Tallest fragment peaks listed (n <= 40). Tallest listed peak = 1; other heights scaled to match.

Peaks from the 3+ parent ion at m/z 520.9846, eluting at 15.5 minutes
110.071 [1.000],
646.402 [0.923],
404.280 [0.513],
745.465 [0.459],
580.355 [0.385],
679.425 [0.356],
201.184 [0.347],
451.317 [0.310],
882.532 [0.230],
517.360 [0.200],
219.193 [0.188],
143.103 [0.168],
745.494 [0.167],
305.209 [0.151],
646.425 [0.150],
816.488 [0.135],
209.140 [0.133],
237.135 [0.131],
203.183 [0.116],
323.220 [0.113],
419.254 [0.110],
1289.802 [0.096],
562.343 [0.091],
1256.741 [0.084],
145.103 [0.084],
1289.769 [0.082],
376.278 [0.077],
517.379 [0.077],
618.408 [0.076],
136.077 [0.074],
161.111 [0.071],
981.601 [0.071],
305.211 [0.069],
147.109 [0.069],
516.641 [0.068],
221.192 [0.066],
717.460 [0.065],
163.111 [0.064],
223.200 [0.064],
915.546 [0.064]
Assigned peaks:
110.071  H immonium
209.140  internal VH-CO
237.135  internal VH
305.211  tag ion
376.278  a1
404.280  b1
451.317  y1
517.360  b2
562.343  y2-H2O
580.355  y2
618.408  a3
646.402  b3
679.425  y3
745.465  b4
816.488  y4
882.532  b5
915.546  y5
981.601  b6
Possible peptides:
1. [iTRAQ8plex]-VLEVHVEK[iTRAQ8plex], probability 99%
Modifications: an iTRAQ 8-plex tag on the N-terminus and an iTRAQ 8-plex tag on K8; Elemental formula: C57[13C]14H121N17[15N]2O19; Calculated mass: 1559.9497 Da; Cleavages seen: 7 of 7

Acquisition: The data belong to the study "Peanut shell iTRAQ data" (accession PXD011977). Source organism: Arachis hypogaea. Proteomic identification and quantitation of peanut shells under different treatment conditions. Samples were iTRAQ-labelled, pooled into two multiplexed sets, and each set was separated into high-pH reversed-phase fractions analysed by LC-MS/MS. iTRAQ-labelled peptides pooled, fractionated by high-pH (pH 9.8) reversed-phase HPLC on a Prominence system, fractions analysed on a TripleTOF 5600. The digest was prepared with trypsin. Acquired on TripleTOF 5600.